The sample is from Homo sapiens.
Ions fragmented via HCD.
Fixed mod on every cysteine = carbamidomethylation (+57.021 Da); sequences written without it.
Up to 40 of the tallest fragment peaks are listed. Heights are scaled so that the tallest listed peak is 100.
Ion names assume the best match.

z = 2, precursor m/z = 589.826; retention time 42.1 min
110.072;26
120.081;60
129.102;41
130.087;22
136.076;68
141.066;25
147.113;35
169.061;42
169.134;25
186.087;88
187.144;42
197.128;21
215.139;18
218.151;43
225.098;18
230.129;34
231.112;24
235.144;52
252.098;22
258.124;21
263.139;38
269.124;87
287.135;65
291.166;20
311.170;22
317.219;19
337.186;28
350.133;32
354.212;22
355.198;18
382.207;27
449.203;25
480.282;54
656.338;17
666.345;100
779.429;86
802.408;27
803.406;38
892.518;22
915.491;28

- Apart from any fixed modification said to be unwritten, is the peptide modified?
  No, there is none to report.

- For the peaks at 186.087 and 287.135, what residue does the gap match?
  The gap comes to 101.048. The residue that fits is threonine (T), residue mass 101.048.

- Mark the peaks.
  147.113 (y1); 218.151 (y2); 317.219 (y3); 480.282 (y4); 666.345 (y6); 779.429 (y7); 892.518 (y8); 186.087 (b2); 287.135 (b3); 129.102 (y1-18); 130.087 (y1-17); 169.061 (b2-17); 269.124 (b3-18); 382.207 (b4-18); 187.144 (TL-28 internal); 197.128 (TL-18 internal); 215.139 (TL internal); 235.144 (YV-28 internal); 263.139 (YV internal); 350.133 (ADY internal); 449.203 (ADYV internal); 136.076 (imm Y)

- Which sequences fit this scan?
  #1 ANTLIADYVAK (high, 99%)

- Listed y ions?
  y1, y2, y3, y4, y6, y7 and y8.